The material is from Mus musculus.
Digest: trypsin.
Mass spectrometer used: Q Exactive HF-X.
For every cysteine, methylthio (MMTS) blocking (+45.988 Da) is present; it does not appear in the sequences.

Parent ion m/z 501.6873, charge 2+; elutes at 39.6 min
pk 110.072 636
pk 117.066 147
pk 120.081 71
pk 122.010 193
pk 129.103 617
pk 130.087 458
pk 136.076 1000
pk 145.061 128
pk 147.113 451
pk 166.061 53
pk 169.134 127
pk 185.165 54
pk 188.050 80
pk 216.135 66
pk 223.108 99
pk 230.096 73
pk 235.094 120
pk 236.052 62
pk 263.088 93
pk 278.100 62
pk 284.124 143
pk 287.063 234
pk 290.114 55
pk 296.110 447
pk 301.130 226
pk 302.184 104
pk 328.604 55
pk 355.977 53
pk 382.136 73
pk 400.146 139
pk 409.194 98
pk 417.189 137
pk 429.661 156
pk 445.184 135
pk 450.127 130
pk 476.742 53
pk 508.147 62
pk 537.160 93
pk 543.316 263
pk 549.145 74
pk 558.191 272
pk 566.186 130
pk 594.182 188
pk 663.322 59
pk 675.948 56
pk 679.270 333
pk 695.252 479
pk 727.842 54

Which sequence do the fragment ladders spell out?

Converting the precursor at m/z 501.6873 (2+) to neutral mass gives 1001.360 Da.

y series (read from the C-terminus; start 19.018, water plus a proton):
y1 147.113: +128.095 = K
y2 296.110: +148.997 = C(+45.99)
y3 409.194: +113.084 = L/I
y4 558.191: +148.997 = C(+45.99)
y5 695.252: +137.061 = H
From the final y ion to the whole peptide (MH+): 307.12 = a stretch that the mass alone does not identify

For the b series, read from the N-terminus and start from a proton (1.007):
b2 145.061: +144.054 = a gap that could be G + S
b4 445.184: +300.123 = a gap that could be H + Y, or N + W
b5 594.182: +148.998 = C(+45.99)
From the last b ion to the whole peptide (MH+ - H2O): 390.17 = a stretch that the mass alone does not identify

Joining the ladders at b 145.061 and y 695.252: 163.06 = Y

These singly charged ions give only part of the sequence: [144.054]YHCLCK. Each L may be isoleucine.

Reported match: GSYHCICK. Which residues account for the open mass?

GS accounts for the 144.054 gap (calc. 144.053).
The peptide's calculated mass is 1001.359 Da.

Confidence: 99%
Ions assigned: 110.072: imm H; 117.066: a2; 129.103: y1-H2O; 130.087: y1-NH3; 136.076: imm Y; 145.061: b2; 147.113: y1; 235.094: int(CI-CO); 263.088: int(CI); 278.100: y2-H2O; 287.063: int(HC); 290.114: b3-H2O; 296.110: y2; 301.130: int(YH); 400.146: int(HCI); 409.194: y3; 417.189: a4; 429.661: y6^2; 445.184: b4; 450.127: int(YHC); 537.160: int(SYHC); 549.145: int(HCIC); 558.191: y4; 566.186: a5; 594.182: b5; 695.252: y5